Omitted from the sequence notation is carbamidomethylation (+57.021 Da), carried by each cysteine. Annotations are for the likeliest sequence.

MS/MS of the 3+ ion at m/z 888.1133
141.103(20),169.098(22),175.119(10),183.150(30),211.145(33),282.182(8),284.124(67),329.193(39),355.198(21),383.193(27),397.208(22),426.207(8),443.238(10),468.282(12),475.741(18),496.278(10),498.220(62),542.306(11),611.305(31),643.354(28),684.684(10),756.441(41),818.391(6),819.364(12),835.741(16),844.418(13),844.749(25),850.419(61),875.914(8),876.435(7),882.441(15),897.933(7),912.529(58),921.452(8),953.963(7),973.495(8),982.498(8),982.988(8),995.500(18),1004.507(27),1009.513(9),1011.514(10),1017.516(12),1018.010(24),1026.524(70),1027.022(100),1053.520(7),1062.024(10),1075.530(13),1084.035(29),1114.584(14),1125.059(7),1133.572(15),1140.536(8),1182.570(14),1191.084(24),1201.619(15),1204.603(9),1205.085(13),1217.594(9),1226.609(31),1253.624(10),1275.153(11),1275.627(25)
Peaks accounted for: none made
Peptide candidates: unassigned
Observed mass: 2661.318 Da

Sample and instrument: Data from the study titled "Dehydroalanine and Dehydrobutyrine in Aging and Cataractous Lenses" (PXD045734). The sample under study is from Homo sapiens. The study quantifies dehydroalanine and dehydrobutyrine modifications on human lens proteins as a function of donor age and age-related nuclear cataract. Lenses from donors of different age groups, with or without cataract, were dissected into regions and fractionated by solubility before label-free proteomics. The protease used was trypsin. Acquired on Q Exactive with HCD.